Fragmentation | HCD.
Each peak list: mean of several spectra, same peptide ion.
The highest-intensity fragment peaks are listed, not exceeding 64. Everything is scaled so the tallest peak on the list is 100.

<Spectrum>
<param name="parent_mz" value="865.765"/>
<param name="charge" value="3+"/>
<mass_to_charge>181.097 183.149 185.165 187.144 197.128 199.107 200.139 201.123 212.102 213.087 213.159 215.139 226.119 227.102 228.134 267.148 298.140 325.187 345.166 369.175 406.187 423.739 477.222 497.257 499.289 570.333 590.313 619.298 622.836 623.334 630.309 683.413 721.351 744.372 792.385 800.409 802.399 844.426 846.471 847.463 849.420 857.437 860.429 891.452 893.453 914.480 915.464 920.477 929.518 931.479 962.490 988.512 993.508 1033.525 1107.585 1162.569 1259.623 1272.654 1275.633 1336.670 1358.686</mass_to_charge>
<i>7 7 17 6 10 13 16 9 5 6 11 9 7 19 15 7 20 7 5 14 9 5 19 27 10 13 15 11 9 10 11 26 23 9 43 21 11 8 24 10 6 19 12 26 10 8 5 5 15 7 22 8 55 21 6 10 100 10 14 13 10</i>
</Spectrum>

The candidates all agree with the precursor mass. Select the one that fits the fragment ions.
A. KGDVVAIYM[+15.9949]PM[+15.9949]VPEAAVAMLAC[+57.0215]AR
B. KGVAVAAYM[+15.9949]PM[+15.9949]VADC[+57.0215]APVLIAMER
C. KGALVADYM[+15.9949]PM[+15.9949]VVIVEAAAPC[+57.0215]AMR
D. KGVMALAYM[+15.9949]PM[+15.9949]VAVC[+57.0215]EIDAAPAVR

(A)

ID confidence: confident, 99%
Assigned peaks: int(VP) (197.13), int(PE-CO) (199.11), int(PE) (227.10), int(PEA) (298.14), int(PEAA) (369.18), y(3) (406.19), b(8)++ (423.74), y(4) (477.22), b(9)++ (497.26), b(5) (499.29), b(6) (570.33), y(5) (590.31), b(11)++ (619.30), y(12)++ (630.31), b(7) (683.41), y(6) (721.35), y(14)-H2O++ (744.37), y(7) (792.39), prec-CH4SO+++ (844.43), b(8) (846.47), b(8) isotope (847.46), y(8) (891.45), b(17)-H2O++ (893.45), b(9)-CH4SO (929.52), y(9) (962.49), b(9) (993.51), y(10) (1033.53), y(11) (1162.57), y(12) (1259.62), b(12)-CH4SO (1272.65), b(12) (1336.67), y(13) (1358.69)